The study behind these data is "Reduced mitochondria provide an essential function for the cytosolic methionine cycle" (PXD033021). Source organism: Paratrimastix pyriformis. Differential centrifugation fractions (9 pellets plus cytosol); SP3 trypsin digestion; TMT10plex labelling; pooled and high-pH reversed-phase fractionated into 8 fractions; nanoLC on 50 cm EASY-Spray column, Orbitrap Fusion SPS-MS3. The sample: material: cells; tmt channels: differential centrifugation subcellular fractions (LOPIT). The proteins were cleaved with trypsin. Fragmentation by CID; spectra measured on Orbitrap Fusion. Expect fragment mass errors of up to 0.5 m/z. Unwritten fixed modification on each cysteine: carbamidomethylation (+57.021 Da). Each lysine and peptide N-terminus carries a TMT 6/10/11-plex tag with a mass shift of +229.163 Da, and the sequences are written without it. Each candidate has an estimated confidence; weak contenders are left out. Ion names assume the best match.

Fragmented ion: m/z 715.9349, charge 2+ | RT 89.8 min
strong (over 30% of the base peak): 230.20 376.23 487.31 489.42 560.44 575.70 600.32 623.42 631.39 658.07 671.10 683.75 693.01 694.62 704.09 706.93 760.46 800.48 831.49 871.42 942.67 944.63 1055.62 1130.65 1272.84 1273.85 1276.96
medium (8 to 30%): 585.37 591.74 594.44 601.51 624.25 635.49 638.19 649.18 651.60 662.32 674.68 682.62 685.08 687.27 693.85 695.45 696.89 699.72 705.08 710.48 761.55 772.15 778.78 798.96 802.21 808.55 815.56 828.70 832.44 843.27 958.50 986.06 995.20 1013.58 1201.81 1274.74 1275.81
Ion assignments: {"376.23": "y1+", "560.44": "y3+", "631.39": "y4+", "760.46": "y5+", "831.49": "y6+", "944.63": "y7+", "487.31": "b2+", "600.32": "b3+", "800.48": "b5+", "871.42": "b6+", "1055.62": "b8+", "706.93": "parent-H2O++", "601.51": "b3+ iso1", "761.55": "y5+ iso1", "832.44": "y6+ iso1"}
First choice: QELAQ[Deamidated]ALAK
Confidence in the match: 90%
Other possibilities: QELAQ[Deamidated]AALK 5%
Calculated mass: 1429.8546 Da
Precursor error: +0.4 ppm
Matched intensity: 35%
Backbone bonds with an ion: 6 of 8
Source protein: Uncharacterized protein (PAPYR_7806, A0ABQ8UC66)
Taxon: Paratrimastix pyriformis
Precursor neutral mass: 1429.855 Da
Order not fixed by the main ion series: Q1-E2, L7-A8